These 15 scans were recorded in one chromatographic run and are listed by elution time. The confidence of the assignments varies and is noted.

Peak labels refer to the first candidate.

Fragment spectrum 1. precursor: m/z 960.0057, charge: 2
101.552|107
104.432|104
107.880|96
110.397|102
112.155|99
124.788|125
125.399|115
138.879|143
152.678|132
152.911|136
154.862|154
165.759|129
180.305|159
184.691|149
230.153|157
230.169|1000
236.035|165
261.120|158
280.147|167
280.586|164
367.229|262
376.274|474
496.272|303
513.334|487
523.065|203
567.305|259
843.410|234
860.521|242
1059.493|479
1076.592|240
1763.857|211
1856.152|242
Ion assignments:
mz,ion
376.274,y1
513.334,y2
860.521,y5
1076.592,y7
367.229,b1
496.272,b2
567.305,b3
843.410,b5
1059.493,b7
230.169,cleaved tag
Candidates, best first:
  (+229.16)-HEAFETDFTVHK(+229.16) (prob. 0.99)
Modifications: a TMT 6/10/11-plex tag on the N-terminus and a TMT 6/10/11-plex tag on K12
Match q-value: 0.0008

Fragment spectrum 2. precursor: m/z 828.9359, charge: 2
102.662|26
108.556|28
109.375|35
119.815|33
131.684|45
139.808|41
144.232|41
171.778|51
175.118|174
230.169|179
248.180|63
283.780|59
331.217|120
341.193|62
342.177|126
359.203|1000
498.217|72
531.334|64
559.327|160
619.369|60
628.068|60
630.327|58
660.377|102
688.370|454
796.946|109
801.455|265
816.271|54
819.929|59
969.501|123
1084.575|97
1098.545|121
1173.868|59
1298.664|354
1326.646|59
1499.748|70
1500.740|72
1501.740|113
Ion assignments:
mz,ion
175.118,y1
359.203,y3
969.501,y9
1098.545,y10
1326.646,y12
331.217,b1
559.327,b3
688.370,b4
801.455,b5
1084.575,b8
1298.664,b10
341.193,y3-H2O
342.177,y3-NH3
531.334,a3
660.377,a4
819.929,prec-H2O^2
498.217,PEGVD internal
230.169,cleaved tag
Candidates, best first:
  (+229.16)-TVEELPEGVDPSR (prob. 0.99)
Modifications: a TMT 6/10/11-plex tag on the N-terminus
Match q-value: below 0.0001

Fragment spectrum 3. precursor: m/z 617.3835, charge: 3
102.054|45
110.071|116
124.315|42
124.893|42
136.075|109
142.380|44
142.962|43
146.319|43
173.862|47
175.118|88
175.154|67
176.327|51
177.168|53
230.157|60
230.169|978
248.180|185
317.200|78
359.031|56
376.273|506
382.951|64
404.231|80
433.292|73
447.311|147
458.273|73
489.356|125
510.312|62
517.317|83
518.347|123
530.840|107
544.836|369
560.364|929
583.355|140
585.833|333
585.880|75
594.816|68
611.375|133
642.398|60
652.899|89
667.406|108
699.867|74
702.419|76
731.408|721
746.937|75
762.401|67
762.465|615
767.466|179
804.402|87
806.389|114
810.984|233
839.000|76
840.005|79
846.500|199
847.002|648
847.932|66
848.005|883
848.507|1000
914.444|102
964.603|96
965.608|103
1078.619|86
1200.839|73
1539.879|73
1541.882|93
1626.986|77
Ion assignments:
mz,ion
376.273,y1
447.311,y2
518.347,y3
762.465,y5
560.364,y6^2
667.406,y8^2
767.466,y10^2
317.200,b1
404.231,b2
517.317,b3
731.408,b5
544.836,b6^2
702.419,b9^2
611.375,prec-H2O^3
230.169,cleaved tag
Candidates, best first:
  (+229.16)-SSLVDK(+229.16)PFAAK(+229.16) (prob. 0.99)
Modifications: a TMT 6/10/11-plex tag on the N-terminus, a TMT 6/10/11-plex tag on K6 and a TMT 6/10/11-plex tag on K11
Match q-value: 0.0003

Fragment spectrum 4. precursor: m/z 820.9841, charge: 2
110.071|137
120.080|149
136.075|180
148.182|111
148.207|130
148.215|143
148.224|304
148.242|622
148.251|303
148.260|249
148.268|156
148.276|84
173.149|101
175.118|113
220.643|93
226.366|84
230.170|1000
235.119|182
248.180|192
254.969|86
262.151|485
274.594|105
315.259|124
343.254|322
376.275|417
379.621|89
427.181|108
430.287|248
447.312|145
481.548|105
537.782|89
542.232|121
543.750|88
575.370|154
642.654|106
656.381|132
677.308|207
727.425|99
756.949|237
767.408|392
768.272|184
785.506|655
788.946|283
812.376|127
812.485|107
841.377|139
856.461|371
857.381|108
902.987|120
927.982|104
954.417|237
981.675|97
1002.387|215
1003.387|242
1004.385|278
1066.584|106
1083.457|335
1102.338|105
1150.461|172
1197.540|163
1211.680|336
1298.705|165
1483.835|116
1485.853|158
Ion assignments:
mz,ion
376.275,y1
447.312,y2
575.370,y4
785.506,y6
1211.680,y10
1298.705,y11
343.254,b1
430.287,b2
656.381,b4
856.461,b6
315.259,a1
427.181,PEAE internal
230.170,cleaved tag
Candidates, best first:
  (+229.16)-LSPEAEPLGAAK(+229.16) (prob. 0.99)
Modifications: a TMT 6/10/11-plex tag on the N-terminus and a TMT 6/10/11-plex tag on K12
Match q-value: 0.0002

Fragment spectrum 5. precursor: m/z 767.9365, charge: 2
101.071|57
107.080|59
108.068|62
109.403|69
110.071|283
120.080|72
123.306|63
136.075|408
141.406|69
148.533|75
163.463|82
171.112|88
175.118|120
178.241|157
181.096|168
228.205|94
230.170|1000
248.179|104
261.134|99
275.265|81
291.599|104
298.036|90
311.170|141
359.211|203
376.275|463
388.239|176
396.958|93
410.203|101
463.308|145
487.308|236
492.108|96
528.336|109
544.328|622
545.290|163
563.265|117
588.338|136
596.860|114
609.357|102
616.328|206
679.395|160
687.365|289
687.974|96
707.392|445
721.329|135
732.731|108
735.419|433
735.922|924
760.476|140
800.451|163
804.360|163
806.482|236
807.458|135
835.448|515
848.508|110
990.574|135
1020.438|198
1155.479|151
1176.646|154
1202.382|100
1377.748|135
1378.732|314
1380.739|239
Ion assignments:
mz,ion
376.275,y1
463.308,y2
735.419,y5
848.508,y6
990.574,y8
1176.646,y9
359.211,b1
545.290,b2
616.328,b3
687.365,b4
800.451,b5
588.338,a3
230.170,cleaved tag
Candidates, best first:
  (+229.16)-EWAALGNTSK(+229.16) (prob. 0.99)
Modifications: a TMT 6/10/11-plex tag on the N-terminus and a TMT 6/10/11-plex tag on K10
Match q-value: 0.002

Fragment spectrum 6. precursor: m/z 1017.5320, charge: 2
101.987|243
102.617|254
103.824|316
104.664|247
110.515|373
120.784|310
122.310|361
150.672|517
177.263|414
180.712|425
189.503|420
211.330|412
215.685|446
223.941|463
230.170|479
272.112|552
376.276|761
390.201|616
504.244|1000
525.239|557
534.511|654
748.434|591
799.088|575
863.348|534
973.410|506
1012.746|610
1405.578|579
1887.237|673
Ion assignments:
mz,ion
376.276,y1
748.434,y5
390.201,b1
504.244,b2
230.170,cleaved tag
Candidates, best first:
  (+229.16)-C(+57.02)NPEEGGITVLGSDK(+229.16) (prob. 0.90)
Modifications: a TMT 6/10/11-plex tag on the N-terminus, carbamidomethylation on C1 and a TMT 6/10/11-plex tag on K15
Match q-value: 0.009

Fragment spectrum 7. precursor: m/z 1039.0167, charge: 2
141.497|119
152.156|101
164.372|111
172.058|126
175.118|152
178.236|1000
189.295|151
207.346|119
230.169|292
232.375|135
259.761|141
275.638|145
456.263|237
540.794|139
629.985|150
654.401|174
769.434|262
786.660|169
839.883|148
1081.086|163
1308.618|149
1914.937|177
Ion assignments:
mz,ion
175.118,y1
1308.618,y12
456.263,b2
654.401,b4
769.434,b5
230.169,cleaved tag
Candidates, best first:
  (+229.16)-PEVVDTC(+57.02)SLASPASVC(+57.02)R (prob. 0.90)
Modifications: a TMT 6/10/11-plex tag on the N-terminus, carbamidomethylation on C7 and carbamidomethylation on C16
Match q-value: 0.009

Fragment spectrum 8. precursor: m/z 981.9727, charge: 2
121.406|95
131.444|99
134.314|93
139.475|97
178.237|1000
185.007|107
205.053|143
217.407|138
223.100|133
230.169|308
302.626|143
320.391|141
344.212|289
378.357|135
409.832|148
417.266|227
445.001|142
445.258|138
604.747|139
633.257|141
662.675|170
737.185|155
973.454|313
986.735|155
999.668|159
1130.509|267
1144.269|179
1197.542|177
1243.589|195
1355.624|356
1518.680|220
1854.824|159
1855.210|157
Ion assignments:
mz,ion
1197.542,y10
1355.624,y12
1518.680,y13
344.212,b1
445.258,b2
1130.509,b8
1243.589,b9
417.266,a2
973.454,prec-NH3^2
230.169,cleaved tag
Candidates, best first:
  (+229.16)-NTYGTGC(+57.02)FLLC(+57.02)NTGR (prob. 0.90)
Modifications: a TMT 6/10/11-plex tag on the N-terminus, carbamidomethylation on C7 and carbamidomethylation on C11
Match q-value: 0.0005

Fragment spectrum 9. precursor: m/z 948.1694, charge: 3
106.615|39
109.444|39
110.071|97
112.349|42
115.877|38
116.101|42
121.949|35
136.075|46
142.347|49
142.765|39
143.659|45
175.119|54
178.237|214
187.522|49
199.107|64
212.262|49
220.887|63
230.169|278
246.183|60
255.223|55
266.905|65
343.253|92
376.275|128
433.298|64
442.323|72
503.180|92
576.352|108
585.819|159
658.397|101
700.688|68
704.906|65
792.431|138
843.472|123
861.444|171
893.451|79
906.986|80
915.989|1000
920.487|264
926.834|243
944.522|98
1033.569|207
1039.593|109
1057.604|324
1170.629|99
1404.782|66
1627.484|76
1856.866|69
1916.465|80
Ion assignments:
mz,ion
376.275,y1
576.352,y3
792.431,y5
920.487,y6
1033.569,y7
1170.629,y8
585.819,y8^2
893.451,y13^2
343.253,b1
442.323,b2
658.397,b4
843.472,b6
944.522,b7
1057.604,b8
861.444,y13-CH4SO^2
1039.593,b8-H2O
926.834,prec-CH4SO^3
503.180,PEM(+15.99)E internal
110.071,imm H
230.169,cleaved tag
Candidates, best first:
  (+229.16)-LVSEGQTLPEM(+15.99)EIHLQTDAEK(+229.16) (prob. 0.99)
Modifications: a TMT 6/10/11-plex tag on the N-terminus, oxidation on M11 and a TMT 6/10/11-plex tag on K21
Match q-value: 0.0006

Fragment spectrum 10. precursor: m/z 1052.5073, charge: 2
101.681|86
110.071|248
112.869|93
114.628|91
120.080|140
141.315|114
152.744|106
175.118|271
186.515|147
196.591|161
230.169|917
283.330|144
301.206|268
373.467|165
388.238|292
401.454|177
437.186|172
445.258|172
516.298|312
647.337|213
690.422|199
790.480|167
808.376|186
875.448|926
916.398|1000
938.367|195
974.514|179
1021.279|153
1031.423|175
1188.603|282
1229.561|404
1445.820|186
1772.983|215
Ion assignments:
mz,ion
175.118,y1
916.398,y7
1031.423,y8
1229.561,y10
301.206,b1
388.238,b2
445.258,b3
516.298,b4
647.337,b5
875.448,b7
974.514,b8
1188.603,b10
230.169,cleaved tag
Candidates, best first:
  (+229.16)-ASGAMLDVVDSC(+57.02)SMLYR (prob. 0.99)
Modifications: a TMT 6/10/11-plex tag on the N-terminus and carbamidomethylation on C12
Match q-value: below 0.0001

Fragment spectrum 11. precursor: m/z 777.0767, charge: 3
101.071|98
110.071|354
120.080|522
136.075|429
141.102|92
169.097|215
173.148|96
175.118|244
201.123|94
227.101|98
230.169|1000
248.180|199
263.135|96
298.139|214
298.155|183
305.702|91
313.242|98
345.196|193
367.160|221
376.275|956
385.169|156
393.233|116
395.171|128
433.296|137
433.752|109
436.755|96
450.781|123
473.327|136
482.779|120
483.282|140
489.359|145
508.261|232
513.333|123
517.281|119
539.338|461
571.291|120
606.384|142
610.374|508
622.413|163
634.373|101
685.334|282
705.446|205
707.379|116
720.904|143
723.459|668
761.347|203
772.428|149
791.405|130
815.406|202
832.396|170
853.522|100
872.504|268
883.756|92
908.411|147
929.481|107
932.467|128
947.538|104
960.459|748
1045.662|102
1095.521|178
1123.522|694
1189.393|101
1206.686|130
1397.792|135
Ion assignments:
mz,ion
376.275,y1
539.338,y2
610.374,y3
723.459,y4
1206.686,y9
345.196,b1
571.291,b3
685.334,b4
832.396,b5
960.459,b6
1123.522,b7
932.467,a6
1095.521,a7
141.102,PA-CO internal
169.097,PA internal
227.101,PE internal
298.139,PAE internal
385.169,PAES internal
101.071,imm Q
120.080,imm F
136.075,imm Y
230.169,cleaved tag
Candidates, best first:
  (+229.16)-DPENFQYPAESVLAYK(+229.16) (prob. 0.99)
Modifications: a TMT 6/10/11-plex tag on the N-terminus and a TMT 6/10/11-plex tag on K16
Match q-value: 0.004
Looks chimeric with: (+229.16)-YDLGGLVMVK(+229.16) (2+), giving b2 508.261, y3 606.384, y4 705.446, b7 947.538, y8 1045.662

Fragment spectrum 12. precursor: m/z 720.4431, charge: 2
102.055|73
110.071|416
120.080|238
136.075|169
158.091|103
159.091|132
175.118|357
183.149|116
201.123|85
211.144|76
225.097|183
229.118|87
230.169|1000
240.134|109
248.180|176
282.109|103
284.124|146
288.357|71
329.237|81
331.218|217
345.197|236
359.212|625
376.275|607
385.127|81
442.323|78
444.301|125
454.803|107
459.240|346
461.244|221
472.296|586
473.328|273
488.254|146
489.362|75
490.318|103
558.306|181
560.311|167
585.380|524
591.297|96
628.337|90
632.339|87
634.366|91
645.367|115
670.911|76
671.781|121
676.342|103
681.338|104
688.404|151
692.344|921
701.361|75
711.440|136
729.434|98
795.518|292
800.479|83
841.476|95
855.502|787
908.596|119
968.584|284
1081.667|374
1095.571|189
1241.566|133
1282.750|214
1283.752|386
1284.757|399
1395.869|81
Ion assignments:
mz,ion
175.118,y1
461.244,y5
645.367,y7
855.502,y9
968.584,y10
1081.667,y11
359.212,b1
472.296,b2
585.380,b3
795.518,b5
908.596,b6
158.091,y1-NH3
628.337,y7-NH3
331.218,a1
444.301,a2
711.440,prec-H2O^2
102.055,imm E
230.169,cleaved tag
Candidates, best first:
  (+229.16)-EILPLLAAAGSR (prob. 0.99)
Modifications: a TMT 6/10/11-plex tag on the N-terminus
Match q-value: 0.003

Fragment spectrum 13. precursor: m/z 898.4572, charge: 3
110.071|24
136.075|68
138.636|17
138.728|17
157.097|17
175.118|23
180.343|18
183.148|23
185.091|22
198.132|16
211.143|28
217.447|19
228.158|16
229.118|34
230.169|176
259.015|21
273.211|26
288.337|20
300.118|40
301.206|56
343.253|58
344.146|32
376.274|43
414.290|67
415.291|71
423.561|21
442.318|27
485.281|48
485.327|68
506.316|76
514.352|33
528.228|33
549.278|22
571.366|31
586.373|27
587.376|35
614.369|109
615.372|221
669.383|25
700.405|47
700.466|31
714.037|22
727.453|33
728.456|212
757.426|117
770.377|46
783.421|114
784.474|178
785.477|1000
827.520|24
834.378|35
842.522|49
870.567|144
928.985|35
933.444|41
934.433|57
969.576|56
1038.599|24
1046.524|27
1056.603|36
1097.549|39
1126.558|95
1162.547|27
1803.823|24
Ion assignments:
mz,ion
175.118,y1
549.278,y5
343.253,b1
442.318,b2
571.366,b3
700.405,b4
757.426,b5
969.576,b7
1056.603,b8
485.281,y5-CH4SO
834.378,y8-CH4SO
933.444,y9-CH4SO
1046.524,y10-CH4SO
1038.599,b8-H2O
230.169,cleaved tag
Candidates, best first:
  (+229.16)-LVEEGIVSPSDLDLVM(+15.99)SDGLGM(+15.99)R (prob. 0.90)
Modifications: a TMT 6/10/11-plex tag on the N-terminus, oxidation on M16 and oxidation on M22
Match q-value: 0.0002

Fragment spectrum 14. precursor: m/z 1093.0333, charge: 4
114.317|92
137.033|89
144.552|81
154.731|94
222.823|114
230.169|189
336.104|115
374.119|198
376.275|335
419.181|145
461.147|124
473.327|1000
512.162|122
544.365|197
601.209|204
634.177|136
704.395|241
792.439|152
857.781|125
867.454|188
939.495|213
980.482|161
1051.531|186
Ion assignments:
mz,ion
376.275,y1
473.327,y2
544.365,y3
704.395,y4
867.454,y5
374.119,b3
461.147,b4
601.209,b6-H2O
230.169,cleaved tag
Candidates, best first:
  (+42.01)-SEDSSALPWSINRDDYELQEVIGSGATAVVQAAYC(+57.02)APK(+229.16) (prob. 0.60)

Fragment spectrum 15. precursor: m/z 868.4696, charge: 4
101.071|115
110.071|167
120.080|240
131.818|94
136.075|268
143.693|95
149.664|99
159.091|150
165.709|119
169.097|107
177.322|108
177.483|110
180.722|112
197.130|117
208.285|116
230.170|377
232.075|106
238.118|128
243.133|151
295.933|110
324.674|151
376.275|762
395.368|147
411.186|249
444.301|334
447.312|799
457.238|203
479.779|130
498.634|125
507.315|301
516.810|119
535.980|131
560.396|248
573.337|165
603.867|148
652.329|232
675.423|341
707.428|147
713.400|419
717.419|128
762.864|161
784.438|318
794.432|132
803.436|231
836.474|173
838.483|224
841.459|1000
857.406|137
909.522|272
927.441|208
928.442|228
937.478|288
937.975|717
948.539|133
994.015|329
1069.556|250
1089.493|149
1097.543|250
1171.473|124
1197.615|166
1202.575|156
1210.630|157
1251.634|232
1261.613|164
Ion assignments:
mz,ion
376.275,y1
447.312,y2
560.396,y3
675.423,y4
838.483,y5
909.522,y6
1069.556,y7
1197.615,y8
444.301,b2
713.400,b5
784.438,b6
841.459,b7
1251.634,b11
411.186,PPTD internal
457.238,VTQQ internal
652.329,PPTDIQ internal
101.071,imm Q
136.075,imm Y
230.170,cleaved tag
Candidates, best first:
  (+229.16)-TLPGDAGPPTDIQLVTQQVIQC(+57.02)AYDIAK(+229.16) (prob. 0.90)
Modifications: a TMT 6/10/11-plex tag on the N-terminus, carbamidomethylation on C22 and a TMT 6/10/11-plex tag on K28
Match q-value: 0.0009

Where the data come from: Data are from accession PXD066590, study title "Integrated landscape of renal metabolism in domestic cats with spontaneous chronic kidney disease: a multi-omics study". organism=Felis catus. The sample: material: kidney cortex. The digesting enzyme was trypsin. Mass spectrometer used: Orbitrap Fusion Lumos.